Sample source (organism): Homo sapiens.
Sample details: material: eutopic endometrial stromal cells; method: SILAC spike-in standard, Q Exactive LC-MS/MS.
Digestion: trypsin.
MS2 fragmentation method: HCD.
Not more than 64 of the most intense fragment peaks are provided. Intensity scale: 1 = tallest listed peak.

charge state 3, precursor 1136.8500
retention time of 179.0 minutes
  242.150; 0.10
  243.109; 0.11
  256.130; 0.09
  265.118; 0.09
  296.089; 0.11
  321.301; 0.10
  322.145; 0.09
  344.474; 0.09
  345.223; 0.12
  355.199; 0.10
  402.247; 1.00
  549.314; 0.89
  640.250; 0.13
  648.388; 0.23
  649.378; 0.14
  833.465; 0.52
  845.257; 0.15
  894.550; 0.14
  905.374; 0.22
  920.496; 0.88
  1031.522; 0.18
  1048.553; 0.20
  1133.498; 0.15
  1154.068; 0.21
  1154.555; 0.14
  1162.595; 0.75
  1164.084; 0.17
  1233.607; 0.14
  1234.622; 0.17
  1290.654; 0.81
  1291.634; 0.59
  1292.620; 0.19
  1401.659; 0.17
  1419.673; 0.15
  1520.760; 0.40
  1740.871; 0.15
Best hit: LGTDKC[Carbamidomethyl]DNSSMSLQMGYTQ[Deamidated]GANQSGQVFGLGR - toss-up; or LGTDKC[Carbamidomethyl]DNSSMSLQMGYTQGANQSGQVFGLGR isolated at M+1 - long shot; or LGTDKC[Carbamidomethyl]DN[Deamidated]SSMSLQMGYTQGANQSGQVFGLGR - long shot; or LGTDKC[Carbamidomethyl]DNSSMSLQMGYTQGAN[Deamidated]QSGQVFGLGR - long shot
Source protein: Calponin-2 (CNN2, Q99439) | Position in protein: 235-266 | Precursor neutral mass: 3407.528 Da
Peaks accounted for (top candidate):
242.150	int. LQ
243.109	int. NQ
265.118	int. YT
345.223	y3
402.247	y4
549.314	y5
640.250	b12-NH3²⁺
648.388	y6
833.465	y8
920.496	y9
1031.522	y10-NH3
1048.553	y10
1162.595	y11
1290.654	y13
1520.760	y15